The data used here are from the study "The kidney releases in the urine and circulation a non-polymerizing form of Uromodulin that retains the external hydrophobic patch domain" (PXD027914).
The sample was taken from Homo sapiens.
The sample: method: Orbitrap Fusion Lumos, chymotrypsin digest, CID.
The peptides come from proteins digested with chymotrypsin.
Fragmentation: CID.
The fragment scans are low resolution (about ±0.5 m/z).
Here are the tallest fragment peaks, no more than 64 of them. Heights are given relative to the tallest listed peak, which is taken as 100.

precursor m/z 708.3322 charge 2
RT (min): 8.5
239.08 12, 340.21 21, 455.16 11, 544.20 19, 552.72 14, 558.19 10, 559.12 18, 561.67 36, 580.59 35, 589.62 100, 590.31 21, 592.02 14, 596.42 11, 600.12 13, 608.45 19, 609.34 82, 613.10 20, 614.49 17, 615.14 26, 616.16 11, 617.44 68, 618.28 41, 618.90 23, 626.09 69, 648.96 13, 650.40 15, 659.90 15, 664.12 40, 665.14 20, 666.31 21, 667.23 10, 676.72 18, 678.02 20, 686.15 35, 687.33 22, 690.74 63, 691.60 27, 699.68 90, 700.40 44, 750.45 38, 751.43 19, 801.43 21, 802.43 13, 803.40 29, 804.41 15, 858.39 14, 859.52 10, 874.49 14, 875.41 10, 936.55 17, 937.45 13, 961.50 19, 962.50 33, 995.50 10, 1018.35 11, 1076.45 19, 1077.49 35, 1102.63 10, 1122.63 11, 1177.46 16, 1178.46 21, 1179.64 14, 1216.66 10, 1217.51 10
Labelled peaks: 596.42 -> b6-NH3, 609.34 -> y5, 626.09 -> b12++, 666.31 -> y6, 667.23 -> y6 isotope, 699.68 -> precursor-H2O++, 750.45 -> b7, 751.43 -> b7 isotope, 803.40 -> y7, 804.41 -> y7 isotope, 874.49 -> y8, 936.55 -> b9, 1216.66 -> y11
Assignment: KADVQAHGEGQEF 99%
Modified residues: none; Calculated monoisotopic mass: 1414.6477 Da; Precursor error: +1.5 ppm; Backbone bonds with an ion: 7 of 12; Protein match: Inter-alpha-trypsin inhibitor heavy chain H1 (ITIH1, P19827); Residues: 524-536; Precursor neutral mass: 1414.650 Da